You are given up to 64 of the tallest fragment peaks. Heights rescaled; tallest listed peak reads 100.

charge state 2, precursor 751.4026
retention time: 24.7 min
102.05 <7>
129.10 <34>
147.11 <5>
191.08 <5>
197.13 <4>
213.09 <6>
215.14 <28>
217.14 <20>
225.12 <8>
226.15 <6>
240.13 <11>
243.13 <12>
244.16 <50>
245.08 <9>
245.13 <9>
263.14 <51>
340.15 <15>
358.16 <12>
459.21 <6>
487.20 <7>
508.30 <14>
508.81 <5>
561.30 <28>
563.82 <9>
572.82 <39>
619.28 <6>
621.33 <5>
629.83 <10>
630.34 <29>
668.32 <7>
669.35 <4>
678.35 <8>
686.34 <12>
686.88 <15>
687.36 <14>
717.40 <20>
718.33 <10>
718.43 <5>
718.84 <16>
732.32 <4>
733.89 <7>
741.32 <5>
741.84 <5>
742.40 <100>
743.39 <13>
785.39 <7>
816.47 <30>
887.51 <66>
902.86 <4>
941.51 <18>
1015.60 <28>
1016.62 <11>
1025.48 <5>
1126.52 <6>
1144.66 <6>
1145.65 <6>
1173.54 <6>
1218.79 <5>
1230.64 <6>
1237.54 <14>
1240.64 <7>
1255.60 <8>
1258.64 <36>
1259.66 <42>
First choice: ELDEKAVRPGYPK
Confidence in the match: 0.99
Formula: C67H108N18O21
Theoretical neutral mass: 1500.7936 Da
Mass error: -2.0 ppm
Intensity explained: 74%
Source protein: Vitronectin (VTN, P04004)
Neutral mass: 1500.791 Da
Order not shown by the fragments: P9-Y11
Peak labels:
102.05  a1+
129.10  y1-H2O+
147.11  y1+
215.14  a2+
225.12  b2-H2O+
226.15  y2-H2O+
243.13  b2+
244.16  y2+
245.08  internal DE
340.15  b3-H2O+
358.16  b3+
459.21  a4+
487.20  b4+
508.30  y9++
561.30  y5+
563.82  y10-H2O++
572.82  y10++
621.33  y11-H2O++
629.83  b11++
630.34  y11++
668.32  b6-H2O+
669.35  b12-H2O++
678.35  b12++
686.34  b6+
686.88  y12++
717.40  y6+
742.40  p-H2O++
785.39  b7+
816.47  y7+
887.51  y8+
941.51  b8+
1015.60  y9+
1144.66  y10+
1230.64  a11+
1240.64  b11-H2O+
1258.64  b11+
1259.66  y11+

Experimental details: Organism(s): Homo sapiens. Dissociation method: HCD.